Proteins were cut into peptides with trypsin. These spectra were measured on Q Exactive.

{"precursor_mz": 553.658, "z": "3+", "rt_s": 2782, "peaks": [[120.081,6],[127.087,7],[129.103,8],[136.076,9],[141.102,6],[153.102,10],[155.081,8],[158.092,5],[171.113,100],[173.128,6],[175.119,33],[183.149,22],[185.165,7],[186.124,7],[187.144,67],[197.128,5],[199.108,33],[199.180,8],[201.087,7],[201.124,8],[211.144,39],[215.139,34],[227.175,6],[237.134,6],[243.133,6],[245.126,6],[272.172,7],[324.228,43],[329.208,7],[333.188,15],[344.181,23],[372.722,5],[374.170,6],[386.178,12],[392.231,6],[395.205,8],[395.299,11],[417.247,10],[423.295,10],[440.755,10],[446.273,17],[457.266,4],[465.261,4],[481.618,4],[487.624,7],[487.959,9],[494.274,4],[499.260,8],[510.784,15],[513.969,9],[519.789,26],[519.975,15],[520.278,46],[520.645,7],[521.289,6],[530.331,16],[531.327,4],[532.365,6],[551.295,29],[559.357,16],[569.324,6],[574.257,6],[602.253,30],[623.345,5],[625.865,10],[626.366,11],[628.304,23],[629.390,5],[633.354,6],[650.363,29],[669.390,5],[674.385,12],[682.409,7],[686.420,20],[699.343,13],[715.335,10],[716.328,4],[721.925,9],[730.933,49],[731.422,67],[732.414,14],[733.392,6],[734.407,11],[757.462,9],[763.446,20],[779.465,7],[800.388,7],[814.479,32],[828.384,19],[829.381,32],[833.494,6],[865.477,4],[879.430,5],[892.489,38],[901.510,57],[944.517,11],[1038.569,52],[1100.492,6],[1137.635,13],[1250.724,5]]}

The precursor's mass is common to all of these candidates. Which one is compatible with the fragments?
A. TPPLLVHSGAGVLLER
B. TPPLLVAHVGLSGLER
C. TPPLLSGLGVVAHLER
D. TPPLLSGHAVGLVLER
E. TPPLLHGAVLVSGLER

Best fit: A
Matched b and y ions stand at 17 for A, 13 for B, 11 for C, 12 for D and 10 for E.

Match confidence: 0.99
Peak annotations: y1 175.119, y3 417.247, y4 530.331, y6 686.420, y7 757.462, y8 814.479, y9 901.510, y10 1038.569, y10^2 519.789, y11 1137.635, y11^2 569.324, y12 1250.724, y12^2 625.865, y13^2 682.409, y14^2 730.933, y14^3 487.624, y15^2 779.465, y15^3 519.975, b2 199.108, y1-17 158.092, y6-17 669.390, y10-18^2 510.784, y14-18^2 721.925, a2 171.113, int PLL 324.228, int PLLV 423.295, y14^3 iso1 487.959, y12^2 iso1 626.366
Probable co-eluting peptide: TLEIVGVGYR, 2+, precursor 553.81. Ions: b2 215.139, b3 344.181, y3 395.205, b4 457.266, y4 494.274, y5 551.295, y6 650.363, y7 763.446, y8 892.489